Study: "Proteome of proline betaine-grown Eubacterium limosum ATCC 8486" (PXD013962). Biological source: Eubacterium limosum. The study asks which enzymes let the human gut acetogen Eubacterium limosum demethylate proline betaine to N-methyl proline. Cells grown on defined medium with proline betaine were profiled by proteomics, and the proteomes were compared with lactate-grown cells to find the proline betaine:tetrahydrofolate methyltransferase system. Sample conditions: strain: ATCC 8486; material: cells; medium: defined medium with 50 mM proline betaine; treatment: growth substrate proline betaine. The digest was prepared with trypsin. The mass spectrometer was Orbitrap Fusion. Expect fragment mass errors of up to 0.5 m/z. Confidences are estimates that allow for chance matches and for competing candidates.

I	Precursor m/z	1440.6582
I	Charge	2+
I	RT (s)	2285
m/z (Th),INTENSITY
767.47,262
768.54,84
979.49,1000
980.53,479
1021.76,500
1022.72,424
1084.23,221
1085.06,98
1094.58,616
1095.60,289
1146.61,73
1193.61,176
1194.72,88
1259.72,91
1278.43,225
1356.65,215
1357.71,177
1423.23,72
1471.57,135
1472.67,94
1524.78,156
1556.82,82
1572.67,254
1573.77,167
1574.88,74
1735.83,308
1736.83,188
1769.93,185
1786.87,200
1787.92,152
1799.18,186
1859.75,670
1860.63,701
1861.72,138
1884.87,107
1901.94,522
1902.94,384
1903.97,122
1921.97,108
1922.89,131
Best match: SGSLNLSVSNWYTDYVDPDGMIYQR, 90%
Modified residues: none
Monoisotopic mass: 2879.3072 Da
Precursor error: -1.9 ppm
Backbone bonds with an ion: 9 of 24
Neutral mass: 2879.302 Da
Residues whose order the peaks leave open: S1-N10, P18-D19, G20-R25
Ions assigned: 767.47 is y6, 979.49 is y8, 1094.58 is y9, 1193.61 is y10, 1356.65 is y11, 1471.57 is y12, 1572.67 is y13, 1735.83 is y14, 1921.97 is y15, 1524.78 is b14, 1786.87 is b16, 1901.94 is b17, 1259.72 is y21-18^2, 1769.93 is b16-17, 1884.87 is b17-17, 768.54 is y6 iso1, 980.53 is y8 iso1, 1095.60 is y9 iso1, 1194.72 is y10 iso1, 1357.71 is y11 iso1, 1472.67 is y12 iso1, 1573.77 is y13 iso1, 1736.83 is y14 iso1, 1787.92 is b16 iso1, 1902.94 is b17 iso1, 1922.89 is y15 iso1